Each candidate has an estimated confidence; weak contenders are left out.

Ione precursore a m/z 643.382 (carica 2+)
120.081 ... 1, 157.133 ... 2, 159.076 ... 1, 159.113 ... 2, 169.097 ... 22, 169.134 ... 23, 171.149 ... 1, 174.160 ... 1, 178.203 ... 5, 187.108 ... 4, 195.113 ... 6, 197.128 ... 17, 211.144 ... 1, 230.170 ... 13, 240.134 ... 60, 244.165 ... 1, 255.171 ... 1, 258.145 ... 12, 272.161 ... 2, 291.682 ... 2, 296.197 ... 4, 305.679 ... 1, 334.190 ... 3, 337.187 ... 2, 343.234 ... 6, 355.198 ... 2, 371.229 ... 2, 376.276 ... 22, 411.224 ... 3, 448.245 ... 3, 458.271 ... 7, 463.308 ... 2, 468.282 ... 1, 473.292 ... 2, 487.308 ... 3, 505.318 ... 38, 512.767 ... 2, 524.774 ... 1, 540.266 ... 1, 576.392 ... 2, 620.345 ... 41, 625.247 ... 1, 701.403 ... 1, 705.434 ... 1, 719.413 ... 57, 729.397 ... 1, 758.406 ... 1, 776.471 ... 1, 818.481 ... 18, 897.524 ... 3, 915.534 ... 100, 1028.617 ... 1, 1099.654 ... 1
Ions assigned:
- y1 +K(+229.16), 376.276
- y2 +E, 505.318
- y3 +D, 620.345
- y4 +V, 719.413
- y5 +V, 818.481
- y6 +P, 915.534
- y6++, 458.271
- y7 +L, 1028.617
- y8 +A, 1099.654
- b2 +VS, 187.108
- b3 +A, 258.145
- b4 +L, 371.229
- b5 +P, 468.282
- y2-H2O, 487.308
- y4-H2O, 701.403
- y6-H2O, 897.524
- b2-H2O, 169.097
- b3-H2O, 240.134
- a2, 159.113
- a4, 343.234
- SA internal, 159.076
- PV-CO internal, 169.134
- PV internal, 197.128
- LP internal, 211.144
- SAL internal, 272.161
- PVV internal, 296.197
- PVVD internal, 411.224
- PVVDE internal, 540.266
- tag ion, 230.170
Top hit: VSALPVVDEK(+229.16) 99%
Mods: a TMT 6/10/11-plex tag on K10
Chemical formula: C55[13C]4H101N12[15N]O18
Cleavages seen: 8 of 9
From protein: 5'-AMP-activated protein kinase subunit gamma-1 (Prkag1, O54950)
Protein positions: 224-233
Measured neutral mass: 1284.749 Da

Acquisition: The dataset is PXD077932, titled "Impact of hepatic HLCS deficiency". This one is from Mus musculus. Recorded for this sample: run type: fraction series; material: liver; genotype: Hlcs floxed; time: 24 h fasted; tmt mix: eGFP-injected control and iCre-injected Hlcs liver knockout; fraction: 20. Digestion of the proteins employed trypsin. Data were collected with HCD fragmentation on Orbitrap Fusion Lumos.